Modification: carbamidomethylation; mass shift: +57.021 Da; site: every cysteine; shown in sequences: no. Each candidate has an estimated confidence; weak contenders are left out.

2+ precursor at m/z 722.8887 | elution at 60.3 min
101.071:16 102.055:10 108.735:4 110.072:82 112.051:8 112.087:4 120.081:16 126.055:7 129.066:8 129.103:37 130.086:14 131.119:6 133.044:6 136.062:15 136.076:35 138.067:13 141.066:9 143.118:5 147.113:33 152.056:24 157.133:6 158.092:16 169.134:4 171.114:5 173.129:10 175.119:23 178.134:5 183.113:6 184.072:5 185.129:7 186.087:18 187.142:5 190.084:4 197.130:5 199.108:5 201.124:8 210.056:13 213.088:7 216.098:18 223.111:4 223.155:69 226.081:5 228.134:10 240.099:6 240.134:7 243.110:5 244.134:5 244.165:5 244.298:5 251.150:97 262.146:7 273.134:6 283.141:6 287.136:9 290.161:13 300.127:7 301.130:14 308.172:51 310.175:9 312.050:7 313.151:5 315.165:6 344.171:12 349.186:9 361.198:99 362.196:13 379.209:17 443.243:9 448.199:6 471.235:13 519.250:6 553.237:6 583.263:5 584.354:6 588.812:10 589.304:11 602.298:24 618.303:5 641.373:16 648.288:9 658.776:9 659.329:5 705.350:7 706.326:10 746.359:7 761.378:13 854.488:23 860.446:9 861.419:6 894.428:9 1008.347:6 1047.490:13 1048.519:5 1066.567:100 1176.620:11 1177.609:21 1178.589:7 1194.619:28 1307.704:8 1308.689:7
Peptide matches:
#1 HLQPDNVGPLAQR (prob. 0.99)
Modified residues: none | Molecular formula: C62H101N21O19 | Precursor mass error: +3.2 ppm | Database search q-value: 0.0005 | Protein's organism: Caenorhabditis elegans | Neutral mass: 1443.763 Da | Order not shown by the fragments: P4-D5, N6-V7, P9-Q12
Identified fragments:
101.071  Imm-Q
110.072  Imm-H
112.087  Imm-R-NH3
157.133  internal-LA-CO
158.092  y1-NH3
175.119  y1
185.129  internal-LA
213.088  internal-PD
223.155  a2
251.150  b2
361.198  b3-H2O
379.209  b3
584.354  y5
588.812  y11-H2O 2+
589.304  y11-NH3 2+
641.373  y6
854.488  y8
861.419  b8
1066.567  y10
1176.620  y11-H2O
1177.609  y11-NH3
1194.619  y11
1307.704  y12

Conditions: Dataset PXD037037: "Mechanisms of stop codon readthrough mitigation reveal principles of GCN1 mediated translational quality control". Species listed for the study: Caenorhabditis elegans and Homo sapiens. The enzyme used for digestion was trypsin. Precursors were fragmented using HCD; instrument: Q Exactive HF.